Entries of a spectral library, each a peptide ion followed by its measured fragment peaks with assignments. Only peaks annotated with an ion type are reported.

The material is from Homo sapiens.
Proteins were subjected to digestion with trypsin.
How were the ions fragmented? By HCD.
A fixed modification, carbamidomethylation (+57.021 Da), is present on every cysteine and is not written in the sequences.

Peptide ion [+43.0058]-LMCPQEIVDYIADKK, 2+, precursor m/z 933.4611
157.097 128 b(1)
226.119 176 int(PQ)
275.208 141 y(2)
288.138 231 b(2)
292.078 126 int(MC)
355.161 220 int(PQE)
390.234 69 y(3)
448.169 57 b(3)
461.272 114 y(4)
468.247 133 int(PQEI)
515.192 68 int(CPQE)
574.359 97 y(5)
682.344 107 int(PQEIVD)
709.880 497 y(12)++
737.417 231 y(6)
781.387 71 y(13)-NH3++
789.896 279 y(13)++
852.447 209 y(7)
855.420 77 y(14)++
924.952 54 precursor-NH3++
951.516 284 y(8)
1064.602 219 y(9)
1193.645 262 y(10)
1304.663 60 y(11)-NH3
1321.698 90 y(11)
1400.737 53 y(12)-H2O
1418.753 999 y(12)
Estimated probability: 99%

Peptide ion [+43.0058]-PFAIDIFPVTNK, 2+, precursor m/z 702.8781
120.081 209 imm. F
129.102 145 y(1)-H2O
130.086 48 y(1)-NH3
141.066 454 b(1)
147.112 93 y(1)
157.133 44 int(AI-CO)
169.133 54 int(PV-CO)
173.129 55 int(VT-CO)
185.128 35 int(AI)
197.129 84 int(PV)
201.123 145 int(VT)
217.134 38 int(FP-CO)
229.118 121 int(ID)
244.129 29 y(2)-NH3
245.130 46 int(FP)
260.139 205 a(2)
261.159 93 y(2)
280.164 38 int(PVT-H2O)
288.134 999 b(2)
298.176 61 int(PVT)
300.155 105 int(AID)
331.175 43 a(3)
342.204 30 int(IDI)
344.196 38 y(3)-H2O
345.174 42 y(3)-NH3
359.171 790 b(3)
362.203 247 y(3)
376.186 33 int(DIF)
412.219 41 int(PVTN)
461.273 30 y(4)
472.256 155 b(4)
540.314 50 y(5)-H2O
541.299 81 y(5)-NH3
558.324 604 y(5)
587.279 59 b(5)
687.384 39 y(6)-H2O
705.393 218 y(6)
818.478 68 y(7)
933.503 239 y(8)
1046.586 127 y(9)
1117.614 54 y(10)
1118.614 68 y(10) M+1
Estimated probability: 99%

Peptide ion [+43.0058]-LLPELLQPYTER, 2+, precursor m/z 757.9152
129.102 437 a(1)
136.076 270 imm. Y
157.097 298 b(1)
175.119 273 y(1)
183.149 128 int(LP-CO)
199.108 210 int(PE-CO)
199.180 138 int(LL-CO)
211.144 154 int(LP)
215.139 105 int(EL-CO)
226.118 51 int(QP)
227.103 619 int(PE)
227.175 105 int(LL)
242.150 110 int(LQ)
243.134 145 int(EL)
270.181 129 b(2)
340.187 628 int(LPE)
453.272 141 int(LPEL)
496.273 42 b(4)
581.328 57 int(PELLQ)
623.327 186 y(10)++
665.325 999 y(5)
775.375 64 y(6)-H2O
776.364 143 y(6)-NH3
793.383 489 y(6)
906.465 416 y(7)
1019.553 364 y(8)
1148.594 229 y(9)
1245.645 842 y(10)
Estimated probability: 99%